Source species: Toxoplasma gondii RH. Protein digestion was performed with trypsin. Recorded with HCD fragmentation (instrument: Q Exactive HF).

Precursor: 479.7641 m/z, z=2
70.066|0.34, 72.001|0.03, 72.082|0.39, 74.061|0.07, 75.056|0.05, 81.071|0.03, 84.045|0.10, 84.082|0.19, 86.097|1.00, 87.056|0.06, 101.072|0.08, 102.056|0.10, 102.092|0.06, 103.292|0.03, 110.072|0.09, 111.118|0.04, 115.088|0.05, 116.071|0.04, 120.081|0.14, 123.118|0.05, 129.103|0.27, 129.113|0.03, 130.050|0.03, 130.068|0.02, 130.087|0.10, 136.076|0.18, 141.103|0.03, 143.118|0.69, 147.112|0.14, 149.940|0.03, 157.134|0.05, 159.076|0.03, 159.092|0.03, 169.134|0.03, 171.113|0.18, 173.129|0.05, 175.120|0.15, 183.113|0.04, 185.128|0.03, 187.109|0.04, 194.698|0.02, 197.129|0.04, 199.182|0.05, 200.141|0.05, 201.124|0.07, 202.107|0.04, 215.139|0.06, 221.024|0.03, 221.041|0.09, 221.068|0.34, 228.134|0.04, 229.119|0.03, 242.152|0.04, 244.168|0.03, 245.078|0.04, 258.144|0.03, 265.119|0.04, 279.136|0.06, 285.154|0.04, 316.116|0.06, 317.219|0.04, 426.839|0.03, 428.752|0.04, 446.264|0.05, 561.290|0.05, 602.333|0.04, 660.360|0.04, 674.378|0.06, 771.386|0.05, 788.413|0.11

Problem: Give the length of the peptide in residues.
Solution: 9 residues long.

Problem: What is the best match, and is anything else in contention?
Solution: GINLDEAVK (99%)

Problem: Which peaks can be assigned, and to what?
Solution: 72.082 = imm(V) | 84.045 = imm(E-H2O) | 84.082 = imm(K-NH3) | 86.097 = imm(L/I) | 87.056 = imm(N) | 102.056 = imm(E) | 129.103 = y1-H2O | 130.087 = y1-NH3 | 143.118 = a2 | 147.112 = y1 | 171.113 = b2 | 200.141 = int(IN-CO) | 201.124 = int(LD-CO) | 228.134 = int(IN) | 229.119 = int(LD) | 245.078 = int(DE) | 285.154 = b3 | 316.116 = int(DEA) | 317.219 = y3 | 446.264 = y4 | 561.290 = y5 | 674.378 = y6 | 771.386 = y7-NH3 | 788.413 = y7

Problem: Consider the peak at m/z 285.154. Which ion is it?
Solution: The identity of the m/z 285.154 peak is b3: the first 3 residues (GIN), charge 1+.

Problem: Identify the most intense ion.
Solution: The ion imm(L/I) gives the peak at m/z 86.097; it corresponds to the immonium ion of leucine or isoleucine.

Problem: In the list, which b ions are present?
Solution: b2 and b3.